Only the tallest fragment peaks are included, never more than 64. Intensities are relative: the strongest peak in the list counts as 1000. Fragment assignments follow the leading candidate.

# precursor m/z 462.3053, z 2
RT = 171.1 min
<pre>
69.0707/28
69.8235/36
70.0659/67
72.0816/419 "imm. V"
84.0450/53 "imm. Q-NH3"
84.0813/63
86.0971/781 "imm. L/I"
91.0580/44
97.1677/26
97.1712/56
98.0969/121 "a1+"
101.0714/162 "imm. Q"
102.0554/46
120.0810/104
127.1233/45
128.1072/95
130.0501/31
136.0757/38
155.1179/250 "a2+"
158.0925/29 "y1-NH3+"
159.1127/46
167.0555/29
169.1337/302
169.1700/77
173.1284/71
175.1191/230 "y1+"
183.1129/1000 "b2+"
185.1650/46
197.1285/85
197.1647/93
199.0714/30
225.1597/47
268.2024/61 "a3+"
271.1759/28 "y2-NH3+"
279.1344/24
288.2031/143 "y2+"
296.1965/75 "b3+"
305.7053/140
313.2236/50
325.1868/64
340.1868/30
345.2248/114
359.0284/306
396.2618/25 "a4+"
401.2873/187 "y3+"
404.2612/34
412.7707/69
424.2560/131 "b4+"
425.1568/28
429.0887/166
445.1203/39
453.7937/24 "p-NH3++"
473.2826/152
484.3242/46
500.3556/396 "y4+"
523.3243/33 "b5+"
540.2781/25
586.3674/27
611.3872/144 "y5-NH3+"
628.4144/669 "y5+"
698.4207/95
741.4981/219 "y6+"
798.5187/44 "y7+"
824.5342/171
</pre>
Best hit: [Delta:H(2)C(2)]-VGIQVLLR (confidence 85%)
Monoisotopic mass: 922.5964 Da
Error: -0.4 ppm
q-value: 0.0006
Protein's organism: Drosophila melanogaster
Measured neutral mass: 922.596 Da

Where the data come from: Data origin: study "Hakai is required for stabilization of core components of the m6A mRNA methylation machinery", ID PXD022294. The sample was obtained from Drosophila melanogaster. The proteins were cleaved with trypsin. These are HCD spectra acquired on Q Exactive Plus.